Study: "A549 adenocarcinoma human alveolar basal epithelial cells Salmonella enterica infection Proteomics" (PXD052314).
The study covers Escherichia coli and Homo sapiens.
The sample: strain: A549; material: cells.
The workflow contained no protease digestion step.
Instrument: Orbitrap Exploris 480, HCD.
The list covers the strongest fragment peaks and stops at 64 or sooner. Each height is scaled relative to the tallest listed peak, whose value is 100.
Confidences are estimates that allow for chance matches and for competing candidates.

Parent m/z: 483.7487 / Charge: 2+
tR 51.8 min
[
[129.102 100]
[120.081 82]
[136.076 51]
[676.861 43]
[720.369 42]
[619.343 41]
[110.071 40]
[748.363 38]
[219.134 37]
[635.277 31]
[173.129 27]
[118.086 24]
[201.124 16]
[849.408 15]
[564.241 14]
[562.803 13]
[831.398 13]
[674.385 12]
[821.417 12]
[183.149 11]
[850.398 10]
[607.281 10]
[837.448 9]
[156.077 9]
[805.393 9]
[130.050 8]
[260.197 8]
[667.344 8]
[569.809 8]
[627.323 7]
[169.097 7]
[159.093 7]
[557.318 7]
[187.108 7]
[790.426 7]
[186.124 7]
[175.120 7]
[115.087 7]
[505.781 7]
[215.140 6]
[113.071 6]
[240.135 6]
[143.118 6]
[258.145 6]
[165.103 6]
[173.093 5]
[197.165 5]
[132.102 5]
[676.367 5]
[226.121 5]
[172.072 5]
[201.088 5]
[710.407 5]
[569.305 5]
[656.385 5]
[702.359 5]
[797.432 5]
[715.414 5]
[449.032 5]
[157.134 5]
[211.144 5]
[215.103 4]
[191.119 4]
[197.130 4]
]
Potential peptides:
#1 [+42.0106]-SYDRAITV: high
Elemental formula: C42H67N11O15; Share of listed intensity explained: 36%; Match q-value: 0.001; From protein: Proteasome subunit alpha type-7 (PSMA7, O14818); Protein positions: 2-9; Observed mass: 965.483 Da
Peak assignments: 118.086 y1 | 219.134 y2 | 674.385 y6 | 837.448 y7 | 130.050 b1 | 564.241 b4 | 635.277 b5 | 748.363 b6 | 849.408 b7 | 201.124 y2-H2O | 831.398 b7-H2O | 607.281 a5 | 720.369 a6 | 821.417 a7 | 136.076 immonium Y